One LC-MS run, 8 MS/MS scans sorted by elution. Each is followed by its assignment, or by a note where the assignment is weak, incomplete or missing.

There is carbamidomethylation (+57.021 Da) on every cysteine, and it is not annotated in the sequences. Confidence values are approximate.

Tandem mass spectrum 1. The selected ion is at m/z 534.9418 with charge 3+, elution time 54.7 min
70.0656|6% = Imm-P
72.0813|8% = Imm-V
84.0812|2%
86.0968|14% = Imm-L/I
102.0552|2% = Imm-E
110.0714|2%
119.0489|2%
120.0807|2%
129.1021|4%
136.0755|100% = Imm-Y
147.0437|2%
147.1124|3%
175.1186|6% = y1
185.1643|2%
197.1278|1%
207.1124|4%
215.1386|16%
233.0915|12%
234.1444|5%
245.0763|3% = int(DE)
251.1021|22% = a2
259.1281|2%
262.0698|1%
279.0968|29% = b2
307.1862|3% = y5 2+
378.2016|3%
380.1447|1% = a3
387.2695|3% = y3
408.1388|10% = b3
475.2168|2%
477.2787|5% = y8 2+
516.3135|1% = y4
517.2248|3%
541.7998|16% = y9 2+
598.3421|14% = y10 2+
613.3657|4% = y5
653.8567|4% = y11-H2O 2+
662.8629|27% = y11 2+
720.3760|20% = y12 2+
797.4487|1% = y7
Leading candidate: YDEIERPSPEVIR
Confidence: 99%

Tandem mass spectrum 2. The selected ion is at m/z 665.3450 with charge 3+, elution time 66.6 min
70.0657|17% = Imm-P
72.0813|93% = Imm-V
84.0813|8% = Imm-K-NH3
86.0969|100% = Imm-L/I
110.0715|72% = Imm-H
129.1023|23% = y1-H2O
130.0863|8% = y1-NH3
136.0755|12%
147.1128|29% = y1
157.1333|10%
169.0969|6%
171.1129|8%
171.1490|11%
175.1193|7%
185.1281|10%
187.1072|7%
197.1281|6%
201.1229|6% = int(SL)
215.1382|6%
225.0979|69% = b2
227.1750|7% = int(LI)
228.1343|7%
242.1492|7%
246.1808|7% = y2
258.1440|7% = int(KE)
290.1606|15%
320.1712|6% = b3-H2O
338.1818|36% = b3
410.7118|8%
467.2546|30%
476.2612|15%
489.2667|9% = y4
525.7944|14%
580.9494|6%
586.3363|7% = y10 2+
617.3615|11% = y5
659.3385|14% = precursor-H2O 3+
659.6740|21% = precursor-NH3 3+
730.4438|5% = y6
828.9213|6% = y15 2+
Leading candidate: HSLPEGSDVNDLIKENVK
Confidence: 90%

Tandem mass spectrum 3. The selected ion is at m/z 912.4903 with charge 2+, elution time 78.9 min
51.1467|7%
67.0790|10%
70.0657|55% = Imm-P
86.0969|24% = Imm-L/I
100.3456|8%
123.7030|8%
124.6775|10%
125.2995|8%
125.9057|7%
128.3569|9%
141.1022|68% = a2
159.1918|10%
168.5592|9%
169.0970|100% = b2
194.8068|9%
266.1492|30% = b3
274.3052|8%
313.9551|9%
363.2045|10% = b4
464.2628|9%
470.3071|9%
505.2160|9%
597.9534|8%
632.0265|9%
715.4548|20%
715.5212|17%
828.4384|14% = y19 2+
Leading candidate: APPPGSAGSAAASGAGPLLFK
Confidence: 60%
Not ruled out: none of these (prob. 40%)

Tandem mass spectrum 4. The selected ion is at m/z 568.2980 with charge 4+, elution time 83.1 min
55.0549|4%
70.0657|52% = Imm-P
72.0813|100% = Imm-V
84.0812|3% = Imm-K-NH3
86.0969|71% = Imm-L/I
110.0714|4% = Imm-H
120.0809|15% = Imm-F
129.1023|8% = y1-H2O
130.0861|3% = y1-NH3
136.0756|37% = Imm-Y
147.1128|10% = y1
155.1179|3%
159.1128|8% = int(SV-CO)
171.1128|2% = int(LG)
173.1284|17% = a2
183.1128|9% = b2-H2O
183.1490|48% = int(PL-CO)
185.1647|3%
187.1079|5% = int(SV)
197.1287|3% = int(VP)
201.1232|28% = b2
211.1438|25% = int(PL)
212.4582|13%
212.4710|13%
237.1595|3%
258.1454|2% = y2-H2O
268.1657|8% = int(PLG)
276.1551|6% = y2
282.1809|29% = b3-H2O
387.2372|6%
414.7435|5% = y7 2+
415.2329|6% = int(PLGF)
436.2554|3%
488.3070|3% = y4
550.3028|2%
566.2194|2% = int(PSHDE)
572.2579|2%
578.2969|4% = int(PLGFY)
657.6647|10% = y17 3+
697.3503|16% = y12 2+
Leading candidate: LSVPLGFYPSHDEPKDVIEK
Confidence: 90%

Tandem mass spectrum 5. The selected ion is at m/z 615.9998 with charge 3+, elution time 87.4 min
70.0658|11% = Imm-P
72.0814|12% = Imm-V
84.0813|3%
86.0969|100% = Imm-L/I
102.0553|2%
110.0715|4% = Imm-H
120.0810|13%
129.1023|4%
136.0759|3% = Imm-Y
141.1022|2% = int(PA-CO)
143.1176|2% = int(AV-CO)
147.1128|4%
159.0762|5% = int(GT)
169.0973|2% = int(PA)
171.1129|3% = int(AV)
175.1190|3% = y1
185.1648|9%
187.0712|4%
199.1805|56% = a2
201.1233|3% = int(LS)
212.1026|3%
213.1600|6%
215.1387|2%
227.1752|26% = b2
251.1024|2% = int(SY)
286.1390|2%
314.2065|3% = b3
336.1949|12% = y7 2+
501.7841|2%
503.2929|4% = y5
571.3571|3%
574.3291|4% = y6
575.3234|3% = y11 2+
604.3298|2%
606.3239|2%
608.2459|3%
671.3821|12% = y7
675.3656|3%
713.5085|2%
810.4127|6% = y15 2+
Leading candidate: LLSYGYHLDIPAGTAVR
Confidence: 90%

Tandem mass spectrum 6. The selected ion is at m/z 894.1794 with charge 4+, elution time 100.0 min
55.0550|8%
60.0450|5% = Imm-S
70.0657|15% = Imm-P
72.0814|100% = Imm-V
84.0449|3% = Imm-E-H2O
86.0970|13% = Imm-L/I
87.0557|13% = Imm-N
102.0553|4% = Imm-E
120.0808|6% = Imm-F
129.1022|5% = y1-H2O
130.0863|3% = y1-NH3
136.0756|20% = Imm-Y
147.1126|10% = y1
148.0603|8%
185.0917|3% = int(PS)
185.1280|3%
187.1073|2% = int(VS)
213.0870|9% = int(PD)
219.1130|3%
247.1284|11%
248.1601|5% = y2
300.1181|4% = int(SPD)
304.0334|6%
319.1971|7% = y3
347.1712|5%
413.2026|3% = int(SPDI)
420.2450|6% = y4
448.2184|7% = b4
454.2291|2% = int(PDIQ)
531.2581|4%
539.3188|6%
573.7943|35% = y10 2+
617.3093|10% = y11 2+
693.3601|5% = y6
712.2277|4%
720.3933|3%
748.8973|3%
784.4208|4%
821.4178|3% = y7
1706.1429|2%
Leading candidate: KGFDGLGNEPSGFYGHVTYTNVSPDIQCLTATK
Confidence: 90%

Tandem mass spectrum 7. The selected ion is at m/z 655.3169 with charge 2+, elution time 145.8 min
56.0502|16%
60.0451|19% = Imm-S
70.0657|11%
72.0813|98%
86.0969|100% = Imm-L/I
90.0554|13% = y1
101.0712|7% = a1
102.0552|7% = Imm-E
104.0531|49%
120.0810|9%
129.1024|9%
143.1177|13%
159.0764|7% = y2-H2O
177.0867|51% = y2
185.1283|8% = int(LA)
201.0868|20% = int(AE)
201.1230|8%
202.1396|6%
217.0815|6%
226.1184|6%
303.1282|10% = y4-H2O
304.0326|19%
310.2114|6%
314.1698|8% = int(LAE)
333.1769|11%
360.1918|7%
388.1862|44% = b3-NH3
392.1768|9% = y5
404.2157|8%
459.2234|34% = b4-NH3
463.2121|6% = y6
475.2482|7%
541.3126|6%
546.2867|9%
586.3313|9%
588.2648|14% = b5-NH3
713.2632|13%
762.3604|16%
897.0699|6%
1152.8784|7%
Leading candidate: QYLAELEAAGSSA
Confidence: 90%

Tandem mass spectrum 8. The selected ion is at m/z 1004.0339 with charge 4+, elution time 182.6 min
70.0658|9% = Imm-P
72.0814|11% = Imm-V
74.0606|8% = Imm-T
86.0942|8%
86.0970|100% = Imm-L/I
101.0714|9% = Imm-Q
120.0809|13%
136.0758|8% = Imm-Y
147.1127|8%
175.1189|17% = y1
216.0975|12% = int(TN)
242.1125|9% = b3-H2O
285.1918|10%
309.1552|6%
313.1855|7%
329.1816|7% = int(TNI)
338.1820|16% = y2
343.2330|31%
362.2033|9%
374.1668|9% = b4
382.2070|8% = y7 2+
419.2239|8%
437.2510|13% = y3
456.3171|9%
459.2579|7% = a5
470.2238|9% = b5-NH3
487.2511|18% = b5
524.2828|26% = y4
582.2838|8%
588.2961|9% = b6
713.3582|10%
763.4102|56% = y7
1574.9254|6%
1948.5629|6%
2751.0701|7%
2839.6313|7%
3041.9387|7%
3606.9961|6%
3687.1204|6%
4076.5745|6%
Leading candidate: ASTNITGLAVHPDPLPALTSIYTSTLSSLSQLPAASVYR
Confidence: 60%
Not ruled out: none of these (prob. 40%)

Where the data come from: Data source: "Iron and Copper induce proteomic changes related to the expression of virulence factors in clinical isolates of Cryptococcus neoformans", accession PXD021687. Sample source (organism): Cryptococcus neoformans VNI. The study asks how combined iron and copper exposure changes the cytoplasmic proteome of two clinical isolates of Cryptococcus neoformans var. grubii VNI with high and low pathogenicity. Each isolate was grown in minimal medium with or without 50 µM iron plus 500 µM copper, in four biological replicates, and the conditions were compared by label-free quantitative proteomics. Sample details: strain: clinical isolate 2807 (VNI); material: cytoplasmic protein extract of yeast cells; medium: minimal medium. For digestion, trypsin was used. Analysis was carried out on Q Exactive HF.